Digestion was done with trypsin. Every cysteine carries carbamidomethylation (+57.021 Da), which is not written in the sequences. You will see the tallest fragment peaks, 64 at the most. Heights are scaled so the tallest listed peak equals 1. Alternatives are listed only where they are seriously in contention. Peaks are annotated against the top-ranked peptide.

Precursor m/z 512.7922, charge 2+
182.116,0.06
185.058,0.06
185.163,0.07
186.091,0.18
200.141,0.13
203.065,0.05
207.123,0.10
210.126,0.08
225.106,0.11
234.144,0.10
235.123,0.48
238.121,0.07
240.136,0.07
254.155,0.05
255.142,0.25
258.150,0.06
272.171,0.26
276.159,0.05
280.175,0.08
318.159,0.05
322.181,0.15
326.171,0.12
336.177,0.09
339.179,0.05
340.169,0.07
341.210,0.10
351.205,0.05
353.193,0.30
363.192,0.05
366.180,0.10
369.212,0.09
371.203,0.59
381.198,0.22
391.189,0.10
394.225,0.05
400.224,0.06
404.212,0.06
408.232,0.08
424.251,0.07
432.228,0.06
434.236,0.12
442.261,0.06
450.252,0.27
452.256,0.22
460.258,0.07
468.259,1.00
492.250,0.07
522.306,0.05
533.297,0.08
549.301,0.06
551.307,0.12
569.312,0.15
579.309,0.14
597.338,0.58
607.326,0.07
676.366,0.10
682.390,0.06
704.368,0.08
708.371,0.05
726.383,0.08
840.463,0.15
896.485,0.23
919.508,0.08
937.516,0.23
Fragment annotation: 255.142 y2-NH3+ | 272.171 y2+ | 597.338 y5+ | 708.371 y6-H2O+ | 726.383 y6+ | 896.485 y8+
Sequences that fit:
- KGLEPVEPR, probability 0.98
Mods: none; Monoisotopic mass: 1023.5713 Da; Error: -1.4 ppm; Share of listed intensity explained: 16%; Cleavages seen: 4 of 8; Neutral mass: 1023.570 Da